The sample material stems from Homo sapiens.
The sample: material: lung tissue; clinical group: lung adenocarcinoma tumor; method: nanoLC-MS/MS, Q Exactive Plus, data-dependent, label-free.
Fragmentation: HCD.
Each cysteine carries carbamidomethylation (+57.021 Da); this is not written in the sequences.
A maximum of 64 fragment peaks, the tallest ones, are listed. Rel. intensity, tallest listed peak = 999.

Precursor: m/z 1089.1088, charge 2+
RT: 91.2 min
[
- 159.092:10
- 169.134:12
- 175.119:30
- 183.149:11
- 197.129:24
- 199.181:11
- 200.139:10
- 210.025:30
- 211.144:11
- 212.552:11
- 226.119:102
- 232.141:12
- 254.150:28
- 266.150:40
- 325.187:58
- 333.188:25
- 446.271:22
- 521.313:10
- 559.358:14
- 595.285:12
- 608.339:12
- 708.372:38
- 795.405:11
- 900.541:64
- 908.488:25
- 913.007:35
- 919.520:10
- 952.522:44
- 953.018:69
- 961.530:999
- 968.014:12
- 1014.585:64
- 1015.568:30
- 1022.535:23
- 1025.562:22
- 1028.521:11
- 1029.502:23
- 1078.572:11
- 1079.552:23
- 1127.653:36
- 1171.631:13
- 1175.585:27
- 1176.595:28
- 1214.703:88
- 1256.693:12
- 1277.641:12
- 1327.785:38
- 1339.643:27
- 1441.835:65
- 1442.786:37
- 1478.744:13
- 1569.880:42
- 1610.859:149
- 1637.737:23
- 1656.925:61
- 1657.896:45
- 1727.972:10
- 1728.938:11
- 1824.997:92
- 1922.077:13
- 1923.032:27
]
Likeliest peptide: VGVPPASQNLSINPMLLLTGR (confidence 99%)
PTMs: none; Elemental formula: C96H165N27O28S; Monoisotopic mass: 2176.2038 Da; Intensity explained: 70%; Taxon: Homo sapiens
Explained peaks:
169.134 internal VP-CO
175.119 y1
197.129 internal VP
232.141 y2
254.150 internal GVP
266.150 internal PPA
325.187 internal INP
333.188 y3
446.271 y4
521.313 b6
559.358 y5
595.285 internal PPASQN
608.339 b7
900.541 y8
913.007 y17²⁺
952.522 y18-H2O²⁺
953.018 y18-NH3²⁺
961.530 y18²⁺
1014.585 y9
1127.653 y10
1214.703 y11
1327.785 y12
1441.835 y13
1569.880 y14
1656.925 y15
1727.972 y16
1824.997 y17
1922.077 y18